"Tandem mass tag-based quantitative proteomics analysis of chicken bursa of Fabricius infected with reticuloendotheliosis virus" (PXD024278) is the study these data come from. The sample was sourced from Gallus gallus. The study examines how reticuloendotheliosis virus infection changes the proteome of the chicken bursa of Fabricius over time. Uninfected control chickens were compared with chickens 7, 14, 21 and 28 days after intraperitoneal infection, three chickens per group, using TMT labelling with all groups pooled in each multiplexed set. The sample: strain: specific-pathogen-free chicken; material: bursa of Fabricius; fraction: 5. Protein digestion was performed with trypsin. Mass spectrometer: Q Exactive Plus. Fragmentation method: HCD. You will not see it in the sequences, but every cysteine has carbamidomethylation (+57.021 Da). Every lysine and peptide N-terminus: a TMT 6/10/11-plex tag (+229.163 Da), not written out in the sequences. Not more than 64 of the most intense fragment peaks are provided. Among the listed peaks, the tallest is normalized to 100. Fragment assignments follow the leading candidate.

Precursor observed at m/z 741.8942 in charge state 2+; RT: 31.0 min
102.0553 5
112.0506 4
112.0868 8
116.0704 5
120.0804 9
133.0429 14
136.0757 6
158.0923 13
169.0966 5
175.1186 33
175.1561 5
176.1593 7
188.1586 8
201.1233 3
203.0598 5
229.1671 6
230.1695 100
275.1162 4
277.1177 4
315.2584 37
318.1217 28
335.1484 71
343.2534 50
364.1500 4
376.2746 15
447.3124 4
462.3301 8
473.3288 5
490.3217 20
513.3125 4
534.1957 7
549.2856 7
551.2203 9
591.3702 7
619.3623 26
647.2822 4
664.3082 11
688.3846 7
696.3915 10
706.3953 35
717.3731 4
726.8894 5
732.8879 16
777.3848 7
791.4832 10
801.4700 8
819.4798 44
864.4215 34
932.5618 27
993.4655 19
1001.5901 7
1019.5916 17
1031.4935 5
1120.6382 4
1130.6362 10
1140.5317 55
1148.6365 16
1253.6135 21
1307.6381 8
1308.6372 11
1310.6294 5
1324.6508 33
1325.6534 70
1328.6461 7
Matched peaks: 230.1695 [cleaved tag]; 335.1484 [y2]; 1140.5317 [y9]; 343.2534 [b1]; 819.4798 [b5]; 315.2584 [a1]; 706.3953 [b4]; 864.4215 [y7]; 175.1186 [y1]; 318.1217 [y2-NH3]; 932.5618 [b6]; 619.3623 [b3]; 490.3217 [b2]; 993.4655 [y8]; 1019.5916 [b7]; 732.8879 [precursor-H2O++]; 1148.6365 [b8]; 133.0429 [C(cam) immonium]; 158.0923 [y1-NH3]; 664.3082 [y5]; 1130.6362 [b8-H2O]; 791.4832 [a5]; 551.2203 [y4]; 120.0804 [F immonium]; 801.4700 [b5-H2O]; 112.0868 [R-NH3 immonium]; 462.3301 [a2]; 1001.5901 [b7-H2O]; 688.3846 [b4-H2O]; 534.1957 [y4-NH3]; 777.3848 [y6]; 591.3702 [a3]; 102.0553 [E immonium]; 364.1500 [internal FES]; 277.1177 [internal FE]; 1120.6382 [a8]; 647.2822 [y5-NH3]; 201.1233 [internal SL]
Ranking:
1. LFESLLSECR (confidence 99%)
PTMs: only the fixed ones
Elemental formula: C62[13C]4H108N15[15N]O20S
Calculated monoisotopic mass: 1481.7751 Da
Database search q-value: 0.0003
Protein: Signal recognition particle subunit SRP68 (SRP68, Q5ZJ33)
Location: 311-320
Organism: Gallus gallus
Neutral mass: 1481.774 Da
Residues whose order the peaks leave open: none